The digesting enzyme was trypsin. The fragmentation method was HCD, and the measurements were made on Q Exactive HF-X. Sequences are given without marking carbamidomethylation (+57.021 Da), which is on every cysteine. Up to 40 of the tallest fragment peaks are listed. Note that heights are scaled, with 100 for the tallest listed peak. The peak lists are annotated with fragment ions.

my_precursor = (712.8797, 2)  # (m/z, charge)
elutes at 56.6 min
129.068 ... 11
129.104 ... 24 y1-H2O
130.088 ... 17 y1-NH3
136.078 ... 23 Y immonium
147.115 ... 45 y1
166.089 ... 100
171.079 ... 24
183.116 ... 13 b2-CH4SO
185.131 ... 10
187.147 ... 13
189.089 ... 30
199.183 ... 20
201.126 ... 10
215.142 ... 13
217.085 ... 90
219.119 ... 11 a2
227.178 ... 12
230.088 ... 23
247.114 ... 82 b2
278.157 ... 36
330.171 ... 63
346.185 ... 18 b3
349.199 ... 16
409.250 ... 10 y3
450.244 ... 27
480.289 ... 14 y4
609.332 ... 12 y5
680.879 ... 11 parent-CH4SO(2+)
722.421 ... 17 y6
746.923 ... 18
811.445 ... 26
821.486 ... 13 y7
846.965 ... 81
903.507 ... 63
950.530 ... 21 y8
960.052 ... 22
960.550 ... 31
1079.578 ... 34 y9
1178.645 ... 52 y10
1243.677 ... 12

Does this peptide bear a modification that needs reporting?
Yes, list oxidation on M2.

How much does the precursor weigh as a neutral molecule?
It is 1423.745 Da, since (m/z − 1.00728) × 2 gives that value.

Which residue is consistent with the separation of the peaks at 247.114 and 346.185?
The difference is 99.071, which corresponds to valine (V), residue mass 99.068.

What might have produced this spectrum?
VM[+15.9949]VEEVLEAYVK
Estimated confidence: 99%
Other candidates: none close

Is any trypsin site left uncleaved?
There are none.